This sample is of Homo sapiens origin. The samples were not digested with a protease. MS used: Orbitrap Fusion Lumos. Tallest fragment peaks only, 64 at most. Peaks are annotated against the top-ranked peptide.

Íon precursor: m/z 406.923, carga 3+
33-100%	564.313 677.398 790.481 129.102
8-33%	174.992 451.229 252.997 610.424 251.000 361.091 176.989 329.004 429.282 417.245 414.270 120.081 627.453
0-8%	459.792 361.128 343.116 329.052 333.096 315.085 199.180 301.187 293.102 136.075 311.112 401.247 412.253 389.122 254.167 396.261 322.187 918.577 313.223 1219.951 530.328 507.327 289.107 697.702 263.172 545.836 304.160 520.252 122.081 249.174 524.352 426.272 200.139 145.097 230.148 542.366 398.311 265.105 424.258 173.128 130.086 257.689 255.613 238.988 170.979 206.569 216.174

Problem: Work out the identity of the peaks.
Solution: 322.187 y2; 451.229 y3; 564.313 y4; 677.398 y5; 790.481 y6; 918.577 y7; 459.792 y7++; 545.836 y9++; 230.148 b2; 301.187 b3; 429.282 b4; 542.366 b5; 412.253 b4-NH3; 524.352 b5-H2O; 263.172 b5-NH3++; 401.247 precursor-NH3+++; 200.139 int AK; 313.223 int AKL; 414.270 int TAKL; 120.081 imm. F

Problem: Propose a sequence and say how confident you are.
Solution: KTAKLILERF (confidence 0.99)